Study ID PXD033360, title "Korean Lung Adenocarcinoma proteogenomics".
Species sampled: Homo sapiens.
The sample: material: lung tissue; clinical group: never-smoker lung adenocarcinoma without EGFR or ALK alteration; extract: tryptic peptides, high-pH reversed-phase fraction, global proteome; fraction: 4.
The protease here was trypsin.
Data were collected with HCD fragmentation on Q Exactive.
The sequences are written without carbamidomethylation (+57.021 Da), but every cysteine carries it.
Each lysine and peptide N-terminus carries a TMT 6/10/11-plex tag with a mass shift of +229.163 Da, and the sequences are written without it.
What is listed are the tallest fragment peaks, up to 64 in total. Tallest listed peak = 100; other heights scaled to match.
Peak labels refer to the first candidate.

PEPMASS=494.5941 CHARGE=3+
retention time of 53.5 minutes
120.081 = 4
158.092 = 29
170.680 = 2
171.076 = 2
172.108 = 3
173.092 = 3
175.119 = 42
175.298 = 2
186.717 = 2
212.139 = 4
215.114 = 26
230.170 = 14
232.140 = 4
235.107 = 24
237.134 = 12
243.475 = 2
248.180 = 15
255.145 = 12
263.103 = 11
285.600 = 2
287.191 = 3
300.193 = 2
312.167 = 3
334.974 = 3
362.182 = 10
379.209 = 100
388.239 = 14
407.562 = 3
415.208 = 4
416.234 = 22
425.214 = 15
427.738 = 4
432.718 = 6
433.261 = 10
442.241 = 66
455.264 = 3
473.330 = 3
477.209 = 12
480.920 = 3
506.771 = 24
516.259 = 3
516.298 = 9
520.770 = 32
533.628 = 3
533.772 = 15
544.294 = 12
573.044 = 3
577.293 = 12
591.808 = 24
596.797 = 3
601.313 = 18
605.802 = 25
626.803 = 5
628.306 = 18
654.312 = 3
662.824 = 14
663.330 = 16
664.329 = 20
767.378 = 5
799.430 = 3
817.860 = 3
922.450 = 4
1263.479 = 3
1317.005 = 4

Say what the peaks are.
{"y1-NH3": 158.092, "internal-P(+15.99)G": 171.076, "y1": 175.119, "whole tag": 230.170, "y2-NH3": 255.145, "b1": 287.191, "y3-NH3": 312.167, "a2": 388.239, "b2": 416.234, "y4-NH3": 425.214, "b6^2+": 427.738, "y8-NH3^2+": 432.718, "y4": 442.241, "a3": 516.298, "b8^2+": 520.770, "y10^2+": 533.772, "b3": 544.294, "b9^2+": 577.293, "b10-H2O^2+": 596.797, "b4": 601.313, "b10^2+": 605.802, "y6": 628.306, "y7-NH3": 767.378}

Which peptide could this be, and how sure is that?
GEQGPRGEP(+15.99)GPR
Confidence: high, 90%

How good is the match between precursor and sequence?
Expected m/z 494.5935; deviation +1.3 ppm.

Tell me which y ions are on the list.
y1, y4, y6 and y10.